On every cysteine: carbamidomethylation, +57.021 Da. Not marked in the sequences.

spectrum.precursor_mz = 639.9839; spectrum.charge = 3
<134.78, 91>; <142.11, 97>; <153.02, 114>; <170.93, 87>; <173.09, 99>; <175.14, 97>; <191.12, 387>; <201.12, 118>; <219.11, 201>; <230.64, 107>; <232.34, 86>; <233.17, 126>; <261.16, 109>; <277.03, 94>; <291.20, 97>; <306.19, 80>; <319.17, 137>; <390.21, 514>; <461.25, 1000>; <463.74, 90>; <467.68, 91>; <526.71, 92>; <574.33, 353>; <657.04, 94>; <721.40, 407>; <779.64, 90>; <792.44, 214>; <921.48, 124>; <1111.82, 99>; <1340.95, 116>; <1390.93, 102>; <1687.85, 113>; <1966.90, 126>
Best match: FAGGDFTTTVEAFIAASGR
Confidence: 90%
Alternatives: none
Formula: C86H128N22O28 | Intensity explained: 64% | Backbone bonds with an ion: 8 of 18 | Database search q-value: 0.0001 | Precursor neutral mass: 1916.930 Da
Identified fragments: 319.17 [y3] | 390.21 [y4] | 461.25 [y5] | 574.33 [y6] | 721.40 [y7] | 792.44 [y8] | 921.48 [y9] | 219.11 [b2] | 191.12 [a2] | 201.12 [int(TV)] | 233.17 [int(FI-CO)] | 261.16 [int(FI)]

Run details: The peptides come from proteins digested with trypsin. Spectra from Q Exactive.